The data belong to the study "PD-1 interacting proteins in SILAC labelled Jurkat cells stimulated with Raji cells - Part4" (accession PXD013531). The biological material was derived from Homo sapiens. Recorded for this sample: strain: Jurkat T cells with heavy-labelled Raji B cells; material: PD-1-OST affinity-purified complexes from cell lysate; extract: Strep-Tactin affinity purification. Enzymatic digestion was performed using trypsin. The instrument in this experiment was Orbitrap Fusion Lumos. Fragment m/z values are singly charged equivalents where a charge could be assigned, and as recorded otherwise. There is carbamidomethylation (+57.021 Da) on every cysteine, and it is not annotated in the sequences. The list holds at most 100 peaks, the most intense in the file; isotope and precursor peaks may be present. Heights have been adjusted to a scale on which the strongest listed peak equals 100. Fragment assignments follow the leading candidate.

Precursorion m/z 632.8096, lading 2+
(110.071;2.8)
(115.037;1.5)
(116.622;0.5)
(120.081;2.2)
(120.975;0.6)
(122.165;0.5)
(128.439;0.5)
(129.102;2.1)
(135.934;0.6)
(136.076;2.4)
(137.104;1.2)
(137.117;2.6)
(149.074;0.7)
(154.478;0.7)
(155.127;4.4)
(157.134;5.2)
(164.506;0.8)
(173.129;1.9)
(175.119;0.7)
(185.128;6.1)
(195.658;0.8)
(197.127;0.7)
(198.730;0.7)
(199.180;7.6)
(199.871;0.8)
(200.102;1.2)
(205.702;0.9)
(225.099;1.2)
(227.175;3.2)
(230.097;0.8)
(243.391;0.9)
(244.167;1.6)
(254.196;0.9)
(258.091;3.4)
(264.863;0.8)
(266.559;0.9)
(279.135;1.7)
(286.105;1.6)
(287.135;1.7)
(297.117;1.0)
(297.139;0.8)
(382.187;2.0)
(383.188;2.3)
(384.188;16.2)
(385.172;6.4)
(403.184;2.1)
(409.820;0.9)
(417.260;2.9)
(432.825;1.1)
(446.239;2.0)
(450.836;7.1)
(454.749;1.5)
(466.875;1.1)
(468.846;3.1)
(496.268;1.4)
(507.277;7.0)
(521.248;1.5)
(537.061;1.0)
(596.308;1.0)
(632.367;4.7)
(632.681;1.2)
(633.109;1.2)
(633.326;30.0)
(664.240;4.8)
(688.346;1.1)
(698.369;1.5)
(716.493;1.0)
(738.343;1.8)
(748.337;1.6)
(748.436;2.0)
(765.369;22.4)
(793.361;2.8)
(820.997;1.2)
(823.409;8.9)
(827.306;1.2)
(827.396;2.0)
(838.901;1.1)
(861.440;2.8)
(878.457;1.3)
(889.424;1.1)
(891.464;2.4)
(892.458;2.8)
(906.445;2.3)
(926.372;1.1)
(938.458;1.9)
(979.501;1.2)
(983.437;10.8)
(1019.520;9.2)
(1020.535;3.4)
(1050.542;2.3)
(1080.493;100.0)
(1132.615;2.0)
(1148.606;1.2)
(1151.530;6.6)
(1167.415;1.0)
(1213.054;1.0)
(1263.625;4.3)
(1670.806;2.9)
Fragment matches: 155.127 [y1] | 254.196 [y2] | 417.260 [y3] | 823.409 [y6] | 983.437 [y7] | 1080.493 [y8] | 1151.530 [y9] | 185.128 [b2] | 137.117 [y1-H2O] | 157.134 [a2] | 230.097 [int. PC-CO] | 258.091 [int. PC] | 664.240 [int. PCYQD] | 827.306 [int. PCYQDY] | 136.076 [Y immonium]
Best hit: IAPCYQDYVK(+8) (confidence 99%)
PTMs: a heavy SILAC label on K10; Calculated monoisotopic mass: 1263.6049 Da; Precursor error: -0.2 ppm; Cleavages seen: 7 of 9; From protein: Integrin alpha-4 (ITGA4, P13612); Observed mass: 1263.605 Da